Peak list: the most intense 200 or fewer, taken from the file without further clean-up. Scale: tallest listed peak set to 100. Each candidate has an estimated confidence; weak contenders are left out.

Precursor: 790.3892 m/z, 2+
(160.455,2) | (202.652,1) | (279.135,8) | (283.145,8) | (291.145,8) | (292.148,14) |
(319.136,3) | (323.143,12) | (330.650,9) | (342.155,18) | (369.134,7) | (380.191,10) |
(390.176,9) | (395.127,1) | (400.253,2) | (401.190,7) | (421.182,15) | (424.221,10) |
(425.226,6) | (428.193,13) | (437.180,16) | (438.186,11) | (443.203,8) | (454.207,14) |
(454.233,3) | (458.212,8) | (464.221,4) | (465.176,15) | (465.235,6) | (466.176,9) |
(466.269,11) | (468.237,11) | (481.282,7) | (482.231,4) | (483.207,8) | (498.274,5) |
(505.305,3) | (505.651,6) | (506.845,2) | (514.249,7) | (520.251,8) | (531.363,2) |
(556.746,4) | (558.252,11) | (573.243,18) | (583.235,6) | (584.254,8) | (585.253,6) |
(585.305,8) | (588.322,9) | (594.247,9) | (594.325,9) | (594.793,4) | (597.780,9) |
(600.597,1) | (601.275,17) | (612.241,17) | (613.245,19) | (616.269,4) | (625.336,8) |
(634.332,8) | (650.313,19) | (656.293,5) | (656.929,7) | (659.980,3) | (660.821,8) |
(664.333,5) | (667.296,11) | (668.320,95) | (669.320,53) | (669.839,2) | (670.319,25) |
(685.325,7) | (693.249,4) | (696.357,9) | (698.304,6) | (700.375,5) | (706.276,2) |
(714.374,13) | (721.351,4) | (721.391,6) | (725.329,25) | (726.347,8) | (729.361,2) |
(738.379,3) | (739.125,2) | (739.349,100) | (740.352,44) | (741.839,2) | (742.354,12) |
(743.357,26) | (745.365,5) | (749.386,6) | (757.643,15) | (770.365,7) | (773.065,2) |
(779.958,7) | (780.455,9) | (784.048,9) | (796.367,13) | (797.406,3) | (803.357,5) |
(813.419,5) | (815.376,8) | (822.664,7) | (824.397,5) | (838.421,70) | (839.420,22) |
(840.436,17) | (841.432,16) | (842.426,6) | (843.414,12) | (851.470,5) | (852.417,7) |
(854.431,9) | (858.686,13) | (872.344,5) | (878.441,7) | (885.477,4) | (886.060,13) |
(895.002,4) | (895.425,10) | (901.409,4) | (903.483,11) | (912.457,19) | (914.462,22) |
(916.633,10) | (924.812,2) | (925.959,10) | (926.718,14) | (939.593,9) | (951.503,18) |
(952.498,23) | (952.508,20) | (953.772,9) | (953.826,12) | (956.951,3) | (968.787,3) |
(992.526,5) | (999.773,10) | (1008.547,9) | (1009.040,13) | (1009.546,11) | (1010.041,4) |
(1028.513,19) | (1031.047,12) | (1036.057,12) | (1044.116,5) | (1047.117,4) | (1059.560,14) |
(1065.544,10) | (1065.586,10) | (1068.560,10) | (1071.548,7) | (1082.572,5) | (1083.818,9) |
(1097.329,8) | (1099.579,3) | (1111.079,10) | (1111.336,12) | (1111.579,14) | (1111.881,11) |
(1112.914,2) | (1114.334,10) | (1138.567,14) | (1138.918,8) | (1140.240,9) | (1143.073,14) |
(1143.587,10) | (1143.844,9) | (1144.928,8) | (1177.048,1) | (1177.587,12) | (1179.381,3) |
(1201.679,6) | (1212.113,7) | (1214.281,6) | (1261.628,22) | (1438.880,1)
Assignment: GNFYFLVAPGATHW 0.99
Modified residues: none; Error: +1.2 ppm; Matched intensity: 33%; Bonds covered: 7 of 13; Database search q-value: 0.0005; Protein: Beta-xylanase (Cthe_0912, A3DDW7); Protein positions: 1046-1059; Species: Acetivibrio thermocellus; Termini: one end was not made by the enzyme; Residues whose order the peaks leave open: G1-F3, Y4-F5, P9-A11, H13-W14
Assignments: y7 = 739.349 | y6 = 668.320 | y8 = 838.421 | y6 isotope = 669.320 | y7 isotope = 740.352 | y6 2nd isotope = 670.319 | b6-NH3 = 725.329 | y11 = 1261.628 | y8 isotope = 839.420 | y9 isotope = 952.508 | b8 = 912.457 | y2 = 342.155 | y9 = 951.503 | b5-NH3 = 612.241 | b4-NH3 = 465.176 | b6 = 742.354 | int(YFL) = 424.221 | b8-NH3 = 895.425 | b4-NH3 isotope = 466.176 | y3 = 443.203 | a3 = 291.145 | int(YFL) isotope = 425.226 | b7-NH3 = 824.397 | int(PGATH) = 464.221 | b3 = 319.136

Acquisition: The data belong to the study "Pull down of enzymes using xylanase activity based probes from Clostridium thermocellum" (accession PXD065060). The specimen is from Acetivibrio thermocellus DSM 2360. Digestion: trypsin. The mass spectrometer was timsTOF HT.